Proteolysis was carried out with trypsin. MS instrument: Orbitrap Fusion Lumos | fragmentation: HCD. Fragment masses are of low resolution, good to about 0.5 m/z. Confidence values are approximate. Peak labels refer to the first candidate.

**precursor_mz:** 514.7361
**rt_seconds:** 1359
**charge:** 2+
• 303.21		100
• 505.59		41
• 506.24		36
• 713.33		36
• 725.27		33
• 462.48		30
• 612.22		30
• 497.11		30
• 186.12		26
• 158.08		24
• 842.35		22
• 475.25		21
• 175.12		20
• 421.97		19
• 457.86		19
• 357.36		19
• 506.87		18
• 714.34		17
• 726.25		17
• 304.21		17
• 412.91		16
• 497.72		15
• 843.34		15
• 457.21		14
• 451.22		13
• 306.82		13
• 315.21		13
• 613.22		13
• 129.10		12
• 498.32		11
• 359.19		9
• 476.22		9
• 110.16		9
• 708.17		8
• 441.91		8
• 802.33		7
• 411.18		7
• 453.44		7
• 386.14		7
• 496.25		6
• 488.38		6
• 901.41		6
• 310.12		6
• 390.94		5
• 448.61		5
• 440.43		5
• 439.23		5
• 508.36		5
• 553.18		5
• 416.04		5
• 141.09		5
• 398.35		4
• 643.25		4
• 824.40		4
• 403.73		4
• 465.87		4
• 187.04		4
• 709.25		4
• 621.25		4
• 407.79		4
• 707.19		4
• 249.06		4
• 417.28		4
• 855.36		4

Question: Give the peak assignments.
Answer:
* 304.21 = y2 +ER
* 303.21 = b3 +SSQ
* 475.25 = b5 +TA
* 725.27 = b7 +SY
* 462.48 = y8-H2O^2
* 386.14 = b4-H2O
* 457.21 = b5-H2O
* 158.08 = y1-NH3 or b2-NH3
* 175.12 = b2 or y1
* 505.59 = parent-H2O^2
* 476.22 = b5 M+1
* 726.25 = b7 M+1

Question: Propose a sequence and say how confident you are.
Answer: SSQTASYER
Probability: 90%

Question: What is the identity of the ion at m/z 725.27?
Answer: m/z 725.27, ion b7, the first 7 residues (SSQTASY), charge 1+.

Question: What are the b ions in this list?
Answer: b3, b5 and b7.

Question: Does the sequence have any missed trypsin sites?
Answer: No site was missed.

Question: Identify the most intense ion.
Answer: m/z 303.21 is identified as b3, representing the first 3 residues (SSQ), charge 1+.